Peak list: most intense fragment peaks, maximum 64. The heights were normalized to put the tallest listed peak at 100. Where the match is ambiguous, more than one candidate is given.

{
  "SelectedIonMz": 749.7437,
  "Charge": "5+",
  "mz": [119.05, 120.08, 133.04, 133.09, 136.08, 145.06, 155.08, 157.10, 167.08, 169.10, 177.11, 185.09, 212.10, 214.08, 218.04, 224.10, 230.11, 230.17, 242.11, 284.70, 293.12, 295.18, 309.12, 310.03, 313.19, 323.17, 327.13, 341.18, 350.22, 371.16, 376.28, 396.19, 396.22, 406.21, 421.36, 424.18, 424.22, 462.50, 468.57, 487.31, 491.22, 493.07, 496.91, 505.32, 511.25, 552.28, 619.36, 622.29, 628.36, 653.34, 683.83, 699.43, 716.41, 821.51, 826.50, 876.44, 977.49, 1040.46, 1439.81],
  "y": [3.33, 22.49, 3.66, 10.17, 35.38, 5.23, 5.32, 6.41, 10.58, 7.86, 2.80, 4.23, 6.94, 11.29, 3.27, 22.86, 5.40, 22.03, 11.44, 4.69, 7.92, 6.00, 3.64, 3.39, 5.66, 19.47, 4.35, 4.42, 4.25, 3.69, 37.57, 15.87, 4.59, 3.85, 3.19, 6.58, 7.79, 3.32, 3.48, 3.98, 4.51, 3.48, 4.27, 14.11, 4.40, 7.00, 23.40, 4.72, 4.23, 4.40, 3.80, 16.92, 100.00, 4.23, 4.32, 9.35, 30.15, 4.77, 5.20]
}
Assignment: no peptide assigned
Observed mass: 3743.682 Da

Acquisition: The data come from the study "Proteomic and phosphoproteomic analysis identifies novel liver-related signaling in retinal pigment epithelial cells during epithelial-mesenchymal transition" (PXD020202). This one is from Homo sapiens. Proteolysis was carried out with trypsin. MS/MS acquired on Q Exactive. The peak lists were processed by MaxQuant, which moves fragments of known charge to their 1+ m/z.